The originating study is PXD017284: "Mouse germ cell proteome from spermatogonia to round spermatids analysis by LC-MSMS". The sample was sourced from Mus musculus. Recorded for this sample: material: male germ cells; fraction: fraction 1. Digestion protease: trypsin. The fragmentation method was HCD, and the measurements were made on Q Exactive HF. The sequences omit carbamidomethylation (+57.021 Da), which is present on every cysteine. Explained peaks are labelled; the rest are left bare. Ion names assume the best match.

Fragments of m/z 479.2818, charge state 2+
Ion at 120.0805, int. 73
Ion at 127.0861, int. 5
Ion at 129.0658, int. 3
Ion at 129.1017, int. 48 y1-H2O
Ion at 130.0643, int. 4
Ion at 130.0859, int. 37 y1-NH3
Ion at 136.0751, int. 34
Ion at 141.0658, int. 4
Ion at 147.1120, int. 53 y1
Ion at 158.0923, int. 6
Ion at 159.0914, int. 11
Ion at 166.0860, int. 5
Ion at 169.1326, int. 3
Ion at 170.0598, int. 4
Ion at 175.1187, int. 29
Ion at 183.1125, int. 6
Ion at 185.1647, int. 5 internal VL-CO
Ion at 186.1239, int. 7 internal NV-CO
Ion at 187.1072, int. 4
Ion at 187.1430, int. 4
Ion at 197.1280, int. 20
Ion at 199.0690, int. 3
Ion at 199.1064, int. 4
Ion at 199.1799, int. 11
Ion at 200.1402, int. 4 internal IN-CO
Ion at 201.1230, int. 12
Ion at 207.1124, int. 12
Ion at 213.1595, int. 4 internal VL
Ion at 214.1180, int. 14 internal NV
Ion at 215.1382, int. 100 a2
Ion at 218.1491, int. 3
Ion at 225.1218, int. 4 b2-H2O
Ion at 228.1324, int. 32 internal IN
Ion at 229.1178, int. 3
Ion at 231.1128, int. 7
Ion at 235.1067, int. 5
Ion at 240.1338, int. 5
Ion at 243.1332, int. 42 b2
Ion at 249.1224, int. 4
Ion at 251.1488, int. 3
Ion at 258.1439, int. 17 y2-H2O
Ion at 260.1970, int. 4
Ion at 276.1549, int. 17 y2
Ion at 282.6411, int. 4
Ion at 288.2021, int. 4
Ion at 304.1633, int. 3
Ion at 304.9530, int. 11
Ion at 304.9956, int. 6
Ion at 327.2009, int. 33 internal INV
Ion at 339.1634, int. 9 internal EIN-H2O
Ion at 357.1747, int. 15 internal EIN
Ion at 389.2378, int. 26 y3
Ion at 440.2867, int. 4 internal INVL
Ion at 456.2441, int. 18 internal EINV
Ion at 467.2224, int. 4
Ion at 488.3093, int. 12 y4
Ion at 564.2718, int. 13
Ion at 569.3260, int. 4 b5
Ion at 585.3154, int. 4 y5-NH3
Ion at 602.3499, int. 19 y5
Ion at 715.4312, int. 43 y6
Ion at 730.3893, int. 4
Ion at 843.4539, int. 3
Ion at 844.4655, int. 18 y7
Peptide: LEINVLEK
Reliability: 99%
Monoisotopic mass: 956.5542 Da | Bonds covered: 7 of 7 | Neutral mass: 956.549 Da | Stretches of unproven order: none